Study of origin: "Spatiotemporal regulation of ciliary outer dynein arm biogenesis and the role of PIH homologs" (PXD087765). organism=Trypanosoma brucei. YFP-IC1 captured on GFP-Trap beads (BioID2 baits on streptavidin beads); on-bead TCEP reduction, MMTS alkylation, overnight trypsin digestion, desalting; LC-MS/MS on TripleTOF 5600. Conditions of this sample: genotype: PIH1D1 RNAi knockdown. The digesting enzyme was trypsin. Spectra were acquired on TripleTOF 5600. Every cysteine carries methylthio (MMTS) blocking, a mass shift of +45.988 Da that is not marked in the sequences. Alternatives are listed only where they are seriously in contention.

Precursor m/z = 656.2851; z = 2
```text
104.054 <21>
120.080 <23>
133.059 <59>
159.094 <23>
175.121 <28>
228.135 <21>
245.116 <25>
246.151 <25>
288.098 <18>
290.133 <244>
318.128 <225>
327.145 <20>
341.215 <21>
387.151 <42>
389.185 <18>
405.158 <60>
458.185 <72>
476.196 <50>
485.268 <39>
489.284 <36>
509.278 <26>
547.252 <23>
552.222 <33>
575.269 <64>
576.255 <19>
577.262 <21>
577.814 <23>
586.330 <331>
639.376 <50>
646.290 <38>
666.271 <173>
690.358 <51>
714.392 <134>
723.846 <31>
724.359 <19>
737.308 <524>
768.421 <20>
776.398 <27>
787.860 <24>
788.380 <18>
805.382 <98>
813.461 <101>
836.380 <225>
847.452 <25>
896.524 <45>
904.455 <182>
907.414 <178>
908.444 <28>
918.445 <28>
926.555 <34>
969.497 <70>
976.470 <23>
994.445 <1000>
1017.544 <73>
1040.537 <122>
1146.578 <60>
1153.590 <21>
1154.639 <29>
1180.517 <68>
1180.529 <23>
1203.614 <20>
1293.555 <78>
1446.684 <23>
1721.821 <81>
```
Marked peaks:
- y1 +R, 175.121
- y4 +CLD, 552.222
- y5 +N, 666.271
- y6 +A, 737.308
- y7 +V, 836.380
- y8 +A, 907.414
- y9 +S, 994.445
- y10 +W, 1180.529
- b2 +MW, 318.128
- b3 +S, 405.158
- b4 +A, 476.196
- b5 +V, 575.269
- b3-H2O, 387.151
- b4-H2O, 458.185
- a2, 290.133
- M immonium, 104.054
- W immonium, 159.094
Likeliest peptide: MWSAVANCLDR
Probability correct: 0.99
Modifications: only the fixed ones
Calculated monoisotopic mass: 1310.5570 Da
Intensity explained: 56%
Backbone bonds with an ion: 8 of 10
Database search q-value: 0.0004
Source protein: Cdc23 domain-containing protein (TB927.1.3910, Q4GYI6)
Organism: Trypanosoma brucei
Observed mass: 1310.556 Da
Order taken from the database: C8-D10